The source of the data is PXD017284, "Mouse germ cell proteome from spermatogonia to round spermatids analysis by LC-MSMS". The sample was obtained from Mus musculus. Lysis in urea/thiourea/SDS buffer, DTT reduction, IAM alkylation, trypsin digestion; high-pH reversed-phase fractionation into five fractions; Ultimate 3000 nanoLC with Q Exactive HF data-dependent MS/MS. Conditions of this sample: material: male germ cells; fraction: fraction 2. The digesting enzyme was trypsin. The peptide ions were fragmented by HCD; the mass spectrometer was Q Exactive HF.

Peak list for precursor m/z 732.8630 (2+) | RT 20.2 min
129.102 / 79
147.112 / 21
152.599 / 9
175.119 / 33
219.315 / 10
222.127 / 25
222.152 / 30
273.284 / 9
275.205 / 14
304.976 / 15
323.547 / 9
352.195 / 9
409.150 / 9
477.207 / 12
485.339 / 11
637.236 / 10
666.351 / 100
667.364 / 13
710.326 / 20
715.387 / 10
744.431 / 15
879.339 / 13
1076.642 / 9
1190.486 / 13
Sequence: (-17.03)-QEVHC(+57.02)QNTPLKK (confident)
PTMs: cyclisation to pyroglutamate on the N-terminus and carbamidomethylation on C5 | Matched intensity: 32% | Protein: Anillin (Anln, Q8K298) | Order not fixed by the main ion series: Q1-H4, Q6-N7, P9-L10
Annotated peaks: 129.102 [y1-H2O] | 147.112 [y1] | 275.205 [y2] | 477.207 [b4] | 485.339 [y4] | 637.236 [b5] | 879.339 [b7]